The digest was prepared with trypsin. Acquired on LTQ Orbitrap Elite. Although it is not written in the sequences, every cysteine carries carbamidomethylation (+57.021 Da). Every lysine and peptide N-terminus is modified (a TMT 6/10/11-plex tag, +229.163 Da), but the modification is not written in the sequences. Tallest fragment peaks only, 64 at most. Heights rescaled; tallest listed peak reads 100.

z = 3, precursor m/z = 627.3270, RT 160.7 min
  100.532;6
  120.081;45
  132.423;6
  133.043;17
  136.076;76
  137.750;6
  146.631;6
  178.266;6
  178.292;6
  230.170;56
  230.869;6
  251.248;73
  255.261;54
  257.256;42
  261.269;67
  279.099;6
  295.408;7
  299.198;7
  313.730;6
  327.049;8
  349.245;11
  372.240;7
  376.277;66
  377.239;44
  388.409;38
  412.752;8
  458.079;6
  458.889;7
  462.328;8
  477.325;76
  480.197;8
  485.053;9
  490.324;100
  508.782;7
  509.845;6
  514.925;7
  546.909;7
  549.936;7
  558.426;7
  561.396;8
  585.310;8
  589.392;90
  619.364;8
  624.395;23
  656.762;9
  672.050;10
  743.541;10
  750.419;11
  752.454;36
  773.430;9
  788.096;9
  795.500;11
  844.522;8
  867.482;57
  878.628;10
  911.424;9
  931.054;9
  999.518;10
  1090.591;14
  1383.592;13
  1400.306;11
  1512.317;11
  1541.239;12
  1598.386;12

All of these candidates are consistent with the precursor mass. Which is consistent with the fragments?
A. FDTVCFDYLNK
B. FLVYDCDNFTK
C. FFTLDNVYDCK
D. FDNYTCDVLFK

Final answer: B, FLVYDCDNFTK.

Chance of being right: 0.99
Fragment annotation:
490.32  b2
589.39  b3
477.33  y2
136.08  immonium Y
376.28  y1
867.48  b5
230.17  cleaved tag
120.08  immonium F
377.24  b1
752.45  b4
624.40  y3
133.04  immonium C(cam)
349.25  a1
561.40  a3
462.33  a2
279.10  int(YD)